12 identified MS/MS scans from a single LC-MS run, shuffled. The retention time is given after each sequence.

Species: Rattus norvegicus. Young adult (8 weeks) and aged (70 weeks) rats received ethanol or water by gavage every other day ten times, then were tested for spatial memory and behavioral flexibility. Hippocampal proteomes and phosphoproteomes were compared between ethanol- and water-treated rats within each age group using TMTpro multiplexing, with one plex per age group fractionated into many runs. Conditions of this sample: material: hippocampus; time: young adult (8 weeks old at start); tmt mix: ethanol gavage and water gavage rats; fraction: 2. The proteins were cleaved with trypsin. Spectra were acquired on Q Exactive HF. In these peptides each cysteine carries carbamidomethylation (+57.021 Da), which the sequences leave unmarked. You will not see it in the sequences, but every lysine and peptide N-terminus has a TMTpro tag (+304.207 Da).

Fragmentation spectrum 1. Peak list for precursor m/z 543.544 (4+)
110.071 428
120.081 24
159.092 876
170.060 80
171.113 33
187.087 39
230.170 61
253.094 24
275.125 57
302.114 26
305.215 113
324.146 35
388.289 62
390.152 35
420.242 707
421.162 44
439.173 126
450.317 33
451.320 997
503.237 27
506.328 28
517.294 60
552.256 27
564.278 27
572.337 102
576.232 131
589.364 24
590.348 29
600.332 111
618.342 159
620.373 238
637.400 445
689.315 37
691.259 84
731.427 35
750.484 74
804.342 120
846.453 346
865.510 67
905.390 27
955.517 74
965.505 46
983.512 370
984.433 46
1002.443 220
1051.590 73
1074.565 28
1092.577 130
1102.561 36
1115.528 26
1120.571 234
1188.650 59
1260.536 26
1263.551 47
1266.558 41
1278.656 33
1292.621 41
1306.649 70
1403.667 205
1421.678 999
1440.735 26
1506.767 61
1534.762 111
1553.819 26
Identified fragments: 451.32 y1 +K, 637.40 y2 +W, 750.48 y3 +L, 865.51 y4 +D, 1051.59 y5 +W, 1188.65 y6 +H, 1440.74 y8 +DH, 1553.82 y9 +L, 420.24 b1 +D, 517.29 b2 +P, 618.34 b3 +T, 731.43 b4 +L, 846.45 b5 +D, 983.51 b6 +H, 1120.57 b7 +H, 1306.65 b8 +W, 1421.68 b9 +D, 1534.76 b10 +L, 620.37 y2-17, 600.33 b3-18, 965.51 b6-18, 1102.56 b7-18, 1403.67 b9-18, 590.35 a3, 955.52 a6, 1092.58 a7, 1278.66 a8, 1506.77 a10, 253.09 internal DH, 275.13 internal HH, 302.11 internal WD, 324.15 internal HW, 390.15 internal DHH, 439.17 internal HWD, 503.24 internal LDHH, 552.26 internal HWDL, 564.28 internal PTLDH, 576.23 internal DHHW, 110.07 immonium H, 159.09 immonium W, 305.22 cleaved tag
Peptide call: DPTLDHHWDLWK - 0.99
tR = 76.4 min

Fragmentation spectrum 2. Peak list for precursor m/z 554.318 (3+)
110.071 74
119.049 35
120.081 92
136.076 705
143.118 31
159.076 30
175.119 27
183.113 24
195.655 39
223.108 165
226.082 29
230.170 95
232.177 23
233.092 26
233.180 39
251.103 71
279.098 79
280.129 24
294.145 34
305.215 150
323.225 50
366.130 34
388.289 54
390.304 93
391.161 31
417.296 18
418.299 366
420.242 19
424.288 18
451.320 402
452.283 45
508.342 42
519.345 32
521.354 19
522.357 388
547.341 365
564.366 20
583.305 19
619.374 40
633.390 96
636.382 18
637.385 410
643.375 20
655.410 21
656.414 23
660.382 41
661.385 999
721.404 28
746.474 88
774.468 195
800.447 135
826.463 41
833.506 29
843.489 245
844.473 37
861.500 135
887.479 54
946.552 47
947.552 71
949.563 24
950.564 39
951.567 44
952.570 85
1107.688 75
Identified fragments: 451.32 y1 +K, 522.36 y2 +A, 637.39 y3 +D, 800.45 y4 +Y, 887.48 y5 +S, 418.30 b1 +I, 547.34 b2 +E, 661.39 b3 +N, 774.47 b4 +L, 861.50 b5 +S, 619.37 y3-18, 643.38 b3-18, 843.49 b5-18, 844.47 b5-17, 390.30 a1, 519.35 a2, 633.39 a3, 746.47 a4, 833.51 a5, 223.11 internal SY-28, 233.09 internal SY-18, 251.10 internal SY, 279.10 internal YD, 366.13 internal SYD, 136.08 immonium Y, 305.22 cleaved tag
Peptide call: IENLSYDAK - 0.99
tR = 70.7 min

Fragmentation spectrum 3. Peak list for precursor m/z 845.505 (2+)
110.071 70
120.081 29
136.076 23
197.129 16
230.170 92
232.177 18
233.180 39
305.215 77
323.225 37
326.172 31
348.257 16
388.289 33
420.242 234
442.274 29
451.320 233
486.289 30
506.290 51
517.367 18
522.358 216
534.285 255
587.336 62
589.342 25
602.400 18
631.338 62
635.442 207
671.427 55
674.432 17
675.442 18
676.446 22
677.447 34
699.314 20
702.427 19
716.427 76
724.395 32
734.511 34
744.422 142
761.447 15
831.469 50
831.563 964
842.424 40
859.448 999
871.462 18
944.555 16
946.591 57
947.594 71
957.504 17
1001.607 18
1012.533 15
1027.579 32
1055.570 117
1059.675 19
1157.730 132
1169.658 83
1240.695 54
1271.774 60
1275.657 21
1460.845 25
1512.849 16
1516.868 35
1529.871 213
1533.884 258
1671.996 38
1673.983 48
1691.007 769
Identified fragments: 451.32 y1 +K, 522.36 y2 +A, 635.44 y3 +L, 734.51 y4 +V, 831.56 y5 +P, 946.59 y6 +D, 1059.68 y7 +L, 420.24 b1 +D, 534.29 b2 +N, 631.34 b3 +P, 744.42 b4 +L, 859.45 b5 +D, 1055.57 b7 +PV, 842.42 b5-17, 506.29 a2, 716.43 a4, 1027.58 a7, 197.13 internal PV, 326.17 internal PLD, 305.22 cleaved tag
Peptide call: DNPLDPVLAK - 0.99
tR = 84.2 min

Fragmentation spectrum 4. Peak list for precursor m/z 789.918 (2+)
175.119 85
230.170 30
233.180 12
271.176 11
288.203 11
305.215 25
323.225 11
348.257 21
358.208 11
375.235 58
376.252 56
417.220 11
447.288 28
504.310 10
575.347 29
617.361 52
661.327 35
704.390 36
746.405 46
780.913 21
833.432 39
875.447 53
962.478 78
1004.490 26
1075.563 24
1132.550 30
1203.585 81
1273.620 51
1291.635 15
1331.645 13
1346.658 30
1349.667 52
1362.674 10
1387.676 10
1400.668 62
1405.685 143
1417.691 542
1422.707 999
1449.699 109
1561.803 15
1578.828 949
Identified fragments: 175.12 y1 +R, 288.20 y2 +L, 375.24 y3 +S, 617.36 y5 +LE, 746.41 y6 +E, 875.45 y7 +E, 1004.49 y8 +E, 1132.55 y9 +Q, 1203.59 y10 +A, 376.25 b1 +A, 447.29 b2 +A, 575.35 b3 +Q, 704.39 b4 +E, 833.43 b5 +E, 962.48 b6 +E, 1075.56 b7 +L, 1291.64 b9 +ES, 271.18 y2-17, 358.21 y3-17, 1273.62 b9-18, 348.26 a1, 780.91 prec-18(2+), 1578.83 prec, 305.22 cleaved tag
Peptide call: AAQEEELESLR - 0.99
tR = 59.4 min

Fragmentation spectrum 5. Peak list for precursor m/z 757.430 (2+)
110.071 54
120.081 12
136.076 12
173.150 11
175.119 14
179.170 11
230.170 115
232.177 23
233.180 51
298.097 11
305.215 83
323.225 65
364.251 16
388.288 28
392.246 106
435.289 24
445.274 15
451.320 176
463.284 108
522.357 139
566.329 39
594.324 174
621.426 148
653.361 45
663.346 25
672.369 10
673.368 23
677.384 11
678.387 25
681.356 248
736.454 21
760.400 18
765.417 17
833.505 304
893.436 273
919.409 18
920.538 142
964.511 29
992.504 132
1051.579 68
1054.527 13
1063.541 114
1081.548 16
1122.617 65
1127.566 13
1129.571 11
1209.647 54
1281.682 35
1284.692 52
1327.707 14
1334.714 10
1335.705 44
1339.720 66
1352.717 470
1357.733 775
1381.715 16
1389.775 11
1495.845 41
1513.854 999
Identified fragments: 451.32 y1 +K, 522.36 y2 +A, 621.43 y3 +V, 736.45 y4 +D, 833.51 y5 +P, 920.54 y6 +S, 1051.58 y7 +M, 1122.62 y8 +A, 392.25 b1 +S, 463.28 b2 +A, 594.32 b3 +M, 681.36 b4 +S, 893.44 b6 +PD, 992.50 b7 +V, 1063.54 b8 +A, 445.27 b2-18, 663.35 b4-18, 760.40 b5-18, 364.25 a1, 435.29 a2, 566.33 a3, 653.36 a4, 964.51 a7, 1513.85 prec, 305.22 cleaved tag
Peptide call: SAMSPDVAK - 0.99
tR = 53.0 min

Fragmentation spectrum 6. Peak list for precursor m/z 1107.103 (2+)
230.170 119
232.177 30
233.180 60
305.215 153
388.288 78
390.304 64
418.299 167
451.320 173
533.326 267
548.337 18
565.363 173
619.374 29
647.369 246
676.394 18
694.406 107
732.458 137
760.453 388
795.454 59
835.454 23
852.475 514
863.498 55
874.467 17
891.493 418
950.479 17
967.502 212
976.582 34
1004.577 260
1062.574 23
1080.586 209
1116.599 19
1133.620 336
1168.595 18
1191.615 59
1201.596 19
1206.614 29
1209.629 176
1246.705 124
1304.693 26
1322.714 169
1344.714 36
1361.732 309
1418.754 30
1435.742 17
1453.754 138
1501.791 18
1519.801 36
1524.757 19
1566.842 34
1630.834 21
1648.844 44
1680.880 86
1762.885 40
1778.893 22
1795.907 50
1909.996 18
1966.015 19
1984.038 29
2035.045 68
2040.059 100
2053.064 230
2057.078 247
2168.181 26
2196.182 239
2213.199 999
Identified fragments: 451.32 y1 +K, 565.36 y2 +N, 694.41 y3 +E, 795.45 y4 +T, 852.48 y5 +G, 967.50 y6 +D, 1080.59 y7 +L, 1209.63 y8 +E, 1322.71 y9 +L, 1453.75 y10 +M, 1566.84 y11 +L, 1680.88 y12 +N, 1795.91 y13 +D, 418.30 b1 +L, 533.33 b2 +D, 647.37 b3 +N, 760.45 b4 +L, 891.49 b5 +M, 1004.58 b6 +L, 1133.62 b7 +E, 1246.71 b8 +L, 1361.73 b9 +D, 1418.75 b10 +G, 1519.80 b11 +T, 1648.84 b12 +E, 1762.89 b13 +N, 548.34 y2-17, 676.39 y3-18, 835.45 y5-17, 950.48 y6-17, 1062.57 y7-18, 1191.62 y8-18, 1304.69 y9-18, 1435.74 y10-18, 1778.89 y13-17, 874.47 b5-17, 1116.60 b7-17, 1344.71 b9-17, 1501.79 b11-18, 1630.83 b12-18, 390.30 a1, 619.37 a3, 732.46 a4, 863.50 a5, 976.58 a6, 2213.20 prec, 305.22 cleaved tag
Peptide call: LDNLMLELDGTENK - 0.99
tR = 100.9 min

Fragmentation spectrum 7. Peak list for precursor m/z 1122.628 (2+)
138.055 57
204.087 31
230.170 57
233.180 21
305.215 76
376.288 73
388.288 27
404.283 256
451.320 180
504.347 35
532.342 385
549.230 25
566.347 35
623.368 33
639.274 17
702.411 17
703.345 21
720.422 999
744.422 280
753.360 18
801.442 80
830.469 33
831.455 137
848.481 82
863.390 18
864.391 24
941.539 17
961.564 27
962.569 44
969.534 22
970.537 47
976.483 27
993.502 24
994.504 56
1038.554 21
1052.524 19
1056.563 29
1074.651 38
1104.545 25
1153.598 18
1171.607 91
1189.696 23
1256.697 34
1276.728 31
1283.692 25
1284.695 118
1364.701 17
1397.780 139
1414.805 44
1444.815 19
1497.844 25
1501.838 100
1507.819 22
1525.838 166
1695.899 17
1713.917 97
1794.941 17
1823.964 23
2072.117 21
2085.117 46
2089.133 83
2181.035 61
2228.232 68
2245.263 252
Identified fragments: 451.32 y1 +K, 566.35 y2 +D, 623.37 y3 +G, 720.42 y4 +P, 848.48 y5 +Q, 961.56 y6 +L, 1074.65 y7 +L, 404.28 b1 +V, 532.34 b2 +Q, 744.42 b4 +PD, 801.44 b5 +G, 969.53 b7 +PA, 1056.56 b8 +S, 1283.69 b10 +NL, 702.41 y4-18, 830.47 y5-18, 831.46 y5-17, 1695.90 y14-17, 1038.55 b8-18, 1507.82 b12-17, 376.29 a1, 504.35 a2, 941.54 a7, 305.22 cleaved tag
Peptide call: VQPDGPASNLLQPGDK - 0.99
tR = 77.4 min

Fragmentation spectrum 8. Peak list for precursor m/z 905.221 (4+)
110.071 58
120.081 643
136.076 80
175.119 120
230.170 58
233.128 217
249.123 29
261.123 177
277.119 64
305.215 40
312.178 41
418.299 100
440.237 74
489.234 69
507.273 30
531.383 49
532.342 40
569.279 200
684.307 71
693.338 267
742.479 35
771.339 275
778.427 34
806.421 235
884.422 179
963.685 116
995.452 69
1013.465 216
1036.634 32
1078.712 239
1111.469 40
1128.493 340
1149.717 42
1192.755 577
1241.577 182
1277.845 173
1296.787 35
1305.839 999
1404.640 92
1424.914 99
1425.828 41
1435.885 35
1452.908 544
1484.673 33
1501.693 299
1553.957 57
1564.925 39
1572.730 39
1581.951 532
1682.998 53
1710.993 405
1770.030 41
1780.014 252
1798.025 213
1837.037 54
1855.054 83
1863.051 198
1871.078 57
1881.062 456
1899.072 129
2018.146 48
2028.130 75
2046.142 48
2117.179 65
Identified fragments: 175.12 y1 +R, 312.18 y2 +H, 440.24 y3 +Q, 569.28 y4 +E, 684.31 y5 +D, 771.34 y6 +S, 884.42 y7 +L, 1013.47 y8 +E, 1128.49 y9 +D, 1241.58 y10 +I, 1404.64 y11 +Y, 1501.69 y12 +P, 1572.73 y13 +A, 418.30 b1 +L, 531.38 b2 +I, 963.69 b3 +K, 1078.71 b4 +D, 1192.76 b5 +N, 1305.84 b6 +L, 1452.91 b7 +F, 1581.95 b8 +E, 1710.99 b9 +E, 1798.03 b10 +S, 1899.07 b11 +T, 2046.14 b12 +F, 2117.18 b13 +A, 995.45 y8-18, 1111.47 y9-17, 1484.67 y12-17, 1435.89 b7-17, 1564.93 b8-17, 1780.01 b10-18, 1881.06 b11-18, 2028.13 b12-18, 1277.85 a6, 1424.91 a7, 1553.96 a8, 1683.00 a9, 1770.03 a10, 1871.08 a11, 2018.15 a12, 233.13 internal PY-28, 249.12 internal TF, 261.12 internal PY, 277.12 internal FE, 489.23 internal PYID, 110.07 immonium H, 120.08 immonium F, 136.08 immonium Y, 305.22 cleaved tag
Peptide call: LIKDNLFEESTFAPYIDELSDEQHR - 0.99
tR = 99.7 min

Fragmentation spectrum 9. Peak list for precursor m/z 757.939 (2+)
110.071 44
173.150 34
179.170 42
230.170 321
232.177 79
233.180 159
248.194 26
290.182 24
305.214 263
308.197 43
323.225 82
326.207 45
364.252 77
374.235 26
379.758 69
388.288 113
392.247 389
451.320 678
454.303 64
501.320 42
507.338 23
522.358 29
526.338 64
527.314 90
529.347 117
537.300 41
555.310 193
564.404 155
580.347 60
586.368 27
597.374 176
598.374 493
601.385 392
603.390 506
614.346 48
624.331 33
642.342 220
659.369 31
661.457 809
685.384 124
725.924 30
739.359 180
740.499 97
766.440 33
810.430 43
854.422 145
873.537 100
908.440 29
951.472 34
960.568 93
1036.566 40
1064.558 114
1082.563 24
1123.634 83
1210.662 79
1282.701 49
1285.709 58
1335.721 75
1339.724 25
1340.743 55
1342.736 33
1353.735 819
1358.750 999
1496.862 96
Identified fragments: 451.32 y1 +K, 564.40 y2 +L, 661.46 y3 +P, 379.76 y4(2+) +P, 873.54 y5 +D, 960.57 y6 +S, 1123.63 y7 +Y, 392.25 b1 +S, 555.31 b2 +Y, 642.34 b3 +S, 854.42 b5 +DP, 951.47 b6 +P, 1064.56 b7 +L, 740.50 y4-18, 537.30 b2-18, 624.33 b3-18, 739.36 b4-18, 364.25 a1, 527.31 a2, 614.35 a3, 1036.57 a7, 308.20 internal PPL, 305.21 cleaved tag
Peptide call: SYSDPPLK - 0.99
tR = 58.2 min

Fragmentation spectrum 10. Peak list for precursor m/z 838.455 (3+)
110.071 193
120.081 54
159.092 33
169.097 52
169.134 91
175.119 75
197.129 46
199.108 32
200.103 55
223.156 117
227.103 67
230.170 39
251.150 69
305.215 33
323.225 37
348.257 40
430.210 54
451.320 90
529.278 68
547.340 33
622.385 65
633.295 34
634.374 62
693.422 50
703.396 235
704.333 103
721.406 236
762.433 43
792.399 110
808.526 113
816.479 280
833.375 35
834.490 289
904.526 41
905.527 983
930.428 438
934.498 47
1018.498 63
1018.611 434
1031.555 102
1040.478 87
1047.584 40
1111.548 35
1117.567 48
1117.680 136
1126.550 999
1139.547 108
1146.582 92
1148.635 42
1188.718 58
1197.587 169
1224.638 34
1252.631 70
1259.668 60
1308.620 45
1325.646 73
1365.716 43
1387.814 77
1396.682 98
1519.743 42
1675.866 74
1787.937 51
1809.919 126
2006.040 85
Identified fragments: 175.12 y1 +R, 633.30 y7, 704.33 y8 +A, 833.38 y9 +E, 930.43 y10 +P, 1126.55 y12 +PV, 1197.59 y13 +A, 1325.65 y14 +Q, 1396.68 y15 +A, 634.37 b3 +SEL, 721.41 b4 +S, 834.49 b5 +L, 905.53 b6 +A, 1018.61 b7 +L, 1117.68 b8 +V, 1188.72 b9 +A, 1387.81 b11 +QA, 1308.62 y14-17, 703.40 b4-18, 816.48 b5-18, 169.10 internal AP, 169.13 internal PV-28, 197.13 internal PV, 199.11 internal PE-28, 200.10 internal AQ, 227.10 internal PE, 305.22 cleaved tag
Peptide call: SELSLALVAQAPVPEATGGAGDR - 0.99
tR = 95.7 min

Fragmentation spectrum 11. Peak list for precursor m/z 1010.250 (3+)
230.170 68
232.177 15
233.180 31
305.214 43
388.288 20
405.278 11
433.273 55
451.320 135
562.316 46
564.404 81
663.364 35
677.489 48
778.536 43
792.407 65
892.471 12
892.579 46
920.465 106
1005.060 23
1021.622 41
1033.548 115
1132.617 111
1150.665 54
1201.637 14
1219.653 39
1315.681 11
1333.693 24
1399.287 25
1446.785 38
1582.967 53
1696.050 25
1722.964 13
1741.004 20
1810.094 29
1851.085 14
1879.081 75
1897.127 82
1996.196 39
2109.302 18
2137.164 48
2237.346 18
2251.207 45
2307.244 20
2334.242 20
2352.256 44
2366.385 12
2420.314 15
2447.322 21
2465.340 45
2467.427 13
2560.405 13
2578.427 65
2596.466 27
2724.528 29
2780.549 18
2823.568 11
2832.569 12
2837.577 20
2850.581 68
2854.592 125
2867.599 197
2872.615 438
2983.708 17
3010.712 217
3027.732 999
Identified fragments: 451.32 y1 +K, 564.40 y2 +L, 677.49 y3 +L, 778.54 y4 +T, 892.58 y5 +N, 1021.62 y6 +E, 1150.67 y7 +E, 1582.97 y8 +K, 1696.05 y9 +L, 1810.09 y10 +N, 1897.13 y11 +S, 1996.20 y12 +V, 2237.35 y14 +QL, 2366.39 y15 +E, 2467.43 y16 +T, 2596.47 y17 +E, 433.27 b1 +Q, 562.32 b2 +E, 663.36 b3 +T, 792.41 b4 +E, 920.47 b5 +Q, 1033.55 b6 +L, 1132.62 b7 +V, 1219.65 b8 +S, 1333.69 b9 +N, 1446.79 b10 +L, 1879.08 b11 +K, 2137.16 b13 +EE, 2251.21 b14 +N, 2352.26 b15 +T, 2465.34 b16 +L, 2578.43 b17 +L, 1201.64 b8-18, 1315.68 b9-18, 2334.24 b15-18, 2447.32 b16-18, 2560.41 b17-18, 405.28 a1, 892.47 a5, 1851.09 a11, 305.21 cleaved tag
Peptide call: QETEQLVSNLKEENTLLK - 0.99
tR = 88.7 min

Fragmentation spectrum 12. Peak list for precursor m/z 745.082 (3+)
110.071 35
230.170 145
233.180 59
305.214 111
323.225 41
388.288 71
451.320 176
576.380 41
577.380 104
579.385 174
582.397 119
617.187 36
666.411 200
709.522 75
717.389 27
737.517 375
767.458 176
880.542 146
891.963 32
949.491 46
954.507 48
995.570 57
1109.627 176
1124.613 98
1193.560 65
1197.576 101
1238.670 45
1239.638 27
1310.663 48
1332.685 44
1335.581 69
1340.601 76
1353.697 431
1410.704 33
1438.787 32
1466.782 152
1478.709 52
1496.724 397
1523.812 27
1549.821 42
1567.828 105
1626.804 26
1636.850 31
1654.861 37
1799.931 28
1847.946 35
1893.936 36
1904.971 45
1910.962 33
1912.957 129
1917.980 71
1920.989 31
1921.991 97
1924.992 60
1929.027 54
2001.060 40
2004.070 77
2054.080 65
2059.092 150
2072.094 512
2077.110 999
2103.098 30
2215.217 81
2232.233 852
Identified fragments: 451.32 y1 +K, 666.41 y3 +SQ, 767.46 y4 +T, 880.54 y5 +L, 995.57 y6 +D, 1124.61 y7 +E, 1239.64 y8 +D, 1496.72 y10 +PC, 737.52 b1 +K, 1109.63 b4 +PCD, 1238.67 b5 +E, 1353.70 b6 +D, 1466.78 b7 +L, 1567.83 b8 +T, 1654.86 b9 +S, 891.96 b10(2+) +Q, 1478.71 y10-18, 1549.82 b8-18, 1636.85 b9-18, 709.52 a1, 1438.79 a7, 617.19 internal PCDED, 305.21 cleaved tag
Peptide call: KPCDEDLTSQK - 0.99
tR = 48.1 min